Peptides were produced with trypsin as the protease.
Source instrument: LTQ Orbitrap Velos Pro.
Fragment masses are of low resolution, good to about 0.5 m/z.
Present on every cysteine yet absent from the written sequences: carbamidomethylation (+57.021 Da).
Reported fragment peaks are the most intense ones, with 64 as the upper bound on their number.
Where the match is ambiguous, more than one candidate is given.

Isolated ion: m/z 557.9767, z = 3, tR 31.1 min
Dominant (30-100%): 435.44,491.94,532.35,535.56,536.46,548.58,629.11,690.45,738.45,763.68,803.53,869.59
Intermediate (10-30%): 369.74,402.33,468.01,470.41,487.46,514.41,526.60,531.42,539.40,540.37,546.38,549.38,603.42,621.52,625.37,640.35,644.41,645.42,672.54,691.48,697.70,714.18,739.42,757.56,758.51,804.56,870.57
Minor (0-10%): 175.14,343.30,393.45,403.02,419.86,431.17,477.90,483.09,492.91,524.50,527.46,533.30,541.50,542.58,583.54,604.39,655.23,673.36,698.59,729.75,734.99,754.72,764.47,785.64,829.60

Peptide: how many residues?
A total of 16 residues.

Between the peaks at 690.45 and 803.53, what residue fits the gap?
Subtraction gives 113.08, which matches the residue mass of leucine or isoleucine (L/I) (113.08).

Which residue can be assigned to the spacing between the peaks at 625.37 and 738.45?
Gap 113.08: leucine or isoleucine (L/I), residue mass 113.08.

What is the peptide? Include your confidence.
DVKPANIMISATNAVK
ID confidence: 99%

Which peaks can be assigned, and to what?
343.30 b3+, 369.74 b7++, 393.45 y8-H2O++, 402.33 y8++, 431.17 y4+, 435.44 b8++, 468.01 y9++, 491.94 b9++, 524.50 y10++, 532.35 y5+, 533.30 y5+ isotope, 535.56 b10++, 603.42 y6+, 604.39 y6+ isotope, 621.52 b12++, 625.37 b6+, 690.45 y7+, 691.48 y7+ isotope, 714.18 b14++, 729.75 y14++, 738.45 b7+, 739.42 b7+ isotope, 763.68 b15++, 803.53 y8+, 804.56 y8+ isotope, 869.59 b8+, 870.57 b8+ isotope

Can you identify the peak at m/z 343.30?
Ion b3+ is the peak at m/z 343.30: the first 3 residues (DVK), charge 1+.

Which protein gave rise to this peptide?
Serine/threonine-protein kinase PknB (pknB, P9WI81), residues 138 to 153.

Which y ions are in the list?
y4, y5, y6, y7, y8, y9, y10 and y14.